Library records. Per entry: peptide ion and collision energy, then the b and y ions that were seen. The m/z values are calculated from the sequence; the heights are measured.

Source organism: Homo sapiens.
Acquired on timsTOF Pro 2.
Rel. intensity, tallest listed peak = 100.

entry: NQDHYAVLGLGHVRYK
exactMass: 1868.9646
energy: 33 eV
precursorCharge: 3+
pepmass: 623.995
mass: [351.7059, 380.2166, 465.2694, 466.2773, 495.1946, 521.8115, 565.3456, 571.3456, 658.2580, 688.3959, 702.4045, 729.2951, 756.9254, 759.4260, 814.4388, 828.3635, 872.5101, 929.5316, 941.4476, 998.4690, 1042.6156, 1141.6841, 1212.7212]
intensity: [74, 91, 98, 71, 71, 66, 55, 97, 30, 36, 66, 50, 69, 100, 14, 39, 42, 34, 53, 74, 14, 12, 67]
ann: ["y5++", "y6++", "y8++", "y3", "b4", "y9++", "y4", "y10++", "b5", "y12++", "y5", "b6", "y13++", "y6", "y14++", "b7", "y7", "y8", "b8", "b9", "y9", "y10", "y11"]

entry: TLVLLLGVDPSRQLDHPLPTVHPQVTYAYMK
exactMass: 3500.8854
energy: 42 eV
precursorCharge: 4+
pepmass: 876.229
mass: [314.2074, 427.2915, 550.7759, 653.4597, 924.5764, 999.0011, 1237.6034]
intensity: [47, 58, 71, 100, 30, 49, 35]
ann: ["b3", "b4", "y9++", "b6", "b9", "y17++", "y10"]

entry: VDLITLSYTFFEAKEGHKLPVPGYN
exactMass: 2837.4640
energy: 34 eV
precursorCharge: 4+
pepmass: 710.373
mass: [328.1867, 441.2708, 450.1983, 542.3184, 646.3195, 655.4025, 705.3804, 916.9702, 967.4940, 1049.0256, 1092.5416, 1149.0837, 1199.6075, 1210.6215]
intensity: [64, 36, 38, 35, 36, 28, 68, 39, 26, 31, 100, 29, 45, 44]
ann: ["b3", "b4", "y4", "b5", "y6", "b6", "y13++", "y16++", "y17++", "y18++", "y19++", "y20++", "y21++", "y11"]

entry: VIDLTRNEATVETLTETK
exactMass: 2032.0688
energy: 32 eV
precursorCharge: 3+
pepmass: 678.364
mass: [213.1598, 328.1867, 377.2031, 406.7349, 441.2708, 478.2508, 557.2986, 591.3348, 671.3541, 692.3825, 796.9099, 821.4251, 853.4520, 910.9655, 920.4935, 967.5075, 1012.5422, 1021.5412, 1092.5782, 1113.5898, 1212.6583, 1221.6208]
intensity: [59, 56, 17, 91, 70, 46, 67, 45, 81, 100, 62, 36, 88, 56, 27, 28, 23, 90, 56, 5, 73, 71]
ann: ["b2", "b3", "y3", "b7++", "b4", "y4", "b10++", "y5", "b12++", "y6", "y14++", "y7", "y15++", "y16++", "y8", "y17++", "b9", "y9", "y10", "b10", "b11", "y11"]

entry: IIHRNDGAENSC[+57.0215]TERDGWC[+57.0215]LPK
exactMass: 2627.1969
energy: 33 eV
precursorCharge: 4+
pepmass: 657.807
mass: [244.1656, 357.2496, 375.2063, 439.2356, 503.7569, 516.2582, 560.7783, 604.2944, 631.3033, 703.3596, 711.3187, 749.4053, 754.8347, 760.3810, 806.4268, 811.8561, 875.4080, 876.3774, 877.4639, 911.8960, 940.4067, 1006.5065, 1031.5092, 1056.4692, 1132.9922, 1201.5216, 1261.5994]
intensity: [89, 100, 97, 57, 77, 97, 79, 73, 76, 34, 73, 43, 81, 21, 28, 43, 42, 45, 45, 46, 63, 28, 50, 34, 59, 13, 25]
ann: ["y2", "y3", "b6++", "b8++", "b9++", "y8++", "b10++", "b11++", "y10++", "y5", "y11++", "b6", "y12++", "y6", "b7", "y13++", "y7", "y14++", "b8", "y15++", "y16++", "b9", "y8", "b18++", "y19++", "y20++", "y10"]